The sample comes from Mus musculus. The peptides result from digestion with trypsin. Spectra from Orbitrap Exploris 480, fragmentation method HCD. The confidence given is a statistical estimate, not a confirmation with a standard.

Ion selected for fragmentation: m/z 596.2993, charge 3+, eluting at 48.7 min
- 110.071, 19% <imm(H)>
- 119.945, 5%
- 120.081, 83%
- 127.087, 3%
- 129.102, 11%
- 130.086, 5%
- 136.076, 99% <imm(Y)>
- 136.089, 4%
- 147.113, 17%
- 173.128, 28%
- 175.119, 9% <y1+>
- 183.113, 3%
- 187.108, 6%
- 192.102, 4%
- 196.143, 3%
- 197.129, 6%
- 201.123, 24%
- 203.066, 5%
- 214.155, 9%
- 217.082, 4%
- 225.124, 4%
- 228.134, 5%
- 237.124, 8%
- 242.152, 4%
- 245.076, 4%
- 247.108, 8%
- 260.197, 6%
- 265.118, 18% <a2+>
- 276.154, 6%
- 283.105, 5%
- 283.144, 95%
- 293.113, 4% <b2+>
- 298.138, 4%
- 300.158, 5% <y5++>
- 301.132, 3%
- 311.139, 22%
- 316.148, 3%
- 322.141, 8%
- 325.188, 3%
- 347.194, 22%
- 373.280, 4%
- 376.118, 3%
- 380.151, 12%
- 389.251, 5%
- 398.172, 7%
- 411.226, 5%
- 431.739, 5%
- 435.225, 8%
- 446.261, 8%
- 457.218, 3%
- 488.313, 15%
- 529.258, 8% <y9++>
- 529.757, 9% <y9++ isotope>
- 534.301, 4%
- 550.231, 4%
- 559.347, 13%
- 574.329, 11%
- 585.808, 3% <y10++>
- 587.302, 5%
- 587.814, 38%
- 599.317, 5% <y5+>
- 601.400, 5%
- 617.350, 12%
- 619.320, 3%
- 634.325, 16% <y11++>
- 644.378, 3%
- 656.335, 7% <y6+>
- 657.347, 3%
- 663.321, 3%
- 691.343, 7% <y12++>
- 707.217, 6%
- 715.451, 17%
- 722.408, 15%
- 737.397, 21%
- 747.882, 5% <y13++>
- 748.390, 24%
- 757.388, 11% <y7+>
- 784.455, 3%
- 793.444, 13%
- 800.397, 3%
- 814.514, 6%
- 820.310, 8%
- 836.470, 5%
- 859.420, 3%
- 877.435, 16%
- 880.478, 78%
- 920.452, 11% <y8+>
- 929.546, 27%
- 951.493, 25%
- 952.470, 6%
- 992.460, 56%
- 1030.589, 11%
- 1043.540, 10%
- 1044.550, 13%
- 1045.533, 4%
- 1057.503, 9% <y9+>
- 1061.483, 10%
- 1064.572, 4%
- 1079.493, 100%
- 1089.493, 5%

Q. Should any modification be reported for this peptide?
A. No modifications to list.

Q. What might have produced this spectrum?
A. {"EYLNPLHYTGPPTER": "99%"}
Probably co-isolated: ISDEMEDIIK (2+, m/z 596.79): y1+ 147.113, b2+ 201.123, y2+ 260.197, b3+ 316.148, y3+ 373.280, y5+ 617.350, y6+ 748.390, y7+ 877.435, y8+ 992.460, y9+ 1079.493